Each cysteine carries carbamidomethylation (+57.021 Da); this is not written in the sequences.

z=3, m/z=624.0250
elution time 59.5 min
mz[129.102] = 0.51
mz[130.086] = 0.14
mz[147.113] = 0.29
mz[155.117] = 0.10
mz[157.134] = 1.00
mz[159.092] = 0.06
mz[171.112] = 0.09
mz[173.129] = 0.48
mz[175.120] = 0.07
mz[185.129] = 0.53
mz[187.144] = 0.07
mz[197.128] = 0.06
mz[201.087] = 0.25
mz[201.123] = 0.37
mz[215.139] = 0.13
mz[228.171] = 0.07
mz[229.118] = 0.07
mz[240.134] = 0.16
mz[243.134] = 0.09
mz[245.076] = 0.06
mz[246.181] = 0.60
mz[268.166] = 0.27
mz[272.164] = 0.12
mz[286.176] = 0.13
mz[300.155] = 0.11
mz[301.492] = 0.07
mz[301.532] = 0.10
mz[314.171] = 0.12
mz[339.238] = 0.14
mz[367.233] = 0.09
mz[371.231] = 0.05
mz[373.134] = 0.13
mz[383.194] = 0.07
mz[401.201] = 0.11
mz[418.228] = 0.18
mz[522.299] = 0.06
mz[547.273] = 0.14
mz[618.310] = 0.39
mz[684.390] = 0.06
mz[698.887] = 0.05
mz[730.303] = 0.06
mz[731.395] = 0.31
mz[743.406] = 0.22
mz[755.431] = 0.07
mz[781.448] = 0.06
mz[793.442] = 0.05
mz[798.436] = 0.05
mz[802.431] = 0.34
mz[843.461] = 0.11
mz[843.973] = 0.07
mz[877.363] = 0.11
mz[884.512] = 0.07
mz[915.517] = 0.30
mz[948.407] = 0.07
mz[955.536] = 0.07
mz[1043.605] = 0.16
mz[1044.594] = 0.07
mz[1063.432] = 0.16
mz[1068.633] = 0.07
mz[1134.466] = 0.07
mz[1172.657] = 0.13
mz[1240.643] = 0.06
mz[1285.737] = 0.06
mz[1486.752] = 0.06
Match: ALTVAELEKLAIAEGDVK (very high, 99%)
Mods: none
Formula: C83H144N20O28
Calculated monoisotopic mass: 1869.0459 Da
Mass error: +3.9 ppm
Share of listed intensity explained: 80%
Fragment assignments:
- y1, 147.113
- y2, 246.181
- y4, 418.228
- y5, 547.273
- y6, 618.310
- y7, 731.395
- y8, 802.431
- y9, 915.517
- y10, 1043.605
- y11, 1172.657
- y12, 1285.737
- y14²⁺, 743.406
- y16²⁺, 843.461
- b2, 185.129
- b3, 286.176
- b9, 955.536
- b10, 1068.633
- b15²⁺, 755.431
- y1-H2O, 129.102
- y1-NH3, 130.086
- y2-H2O, 228.171
- y4-NH3, 401.201
- y13-H2O²⁺, 698.887
- b3-H2O, 268.166
- b4-H2O, 367.233
- a2, 157.134
- internal-VA, 171.112
- internal-TV-CO, 173.129
- internal-LT-CO, 187.144
- internal-LT-H2O, 197.128
- internal-AE, 201.087
- internal-TV, 201.123
- internal-LT, 215.139
- internal-EL, 243.134
- internal-VAE, 300.155
- internal-AEL, 314.171
- internal-LEK, 371.231
- internal-AEGD, 373.134

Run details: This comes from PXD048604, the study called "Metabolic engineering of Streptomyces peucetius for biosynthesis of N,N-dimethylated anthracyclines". Material from Streptomyces peucetius subsp. caesius was analysed. The digesting enzyme was trypsin. Instrument and fragmentation method: Q Exactive HF, HCD.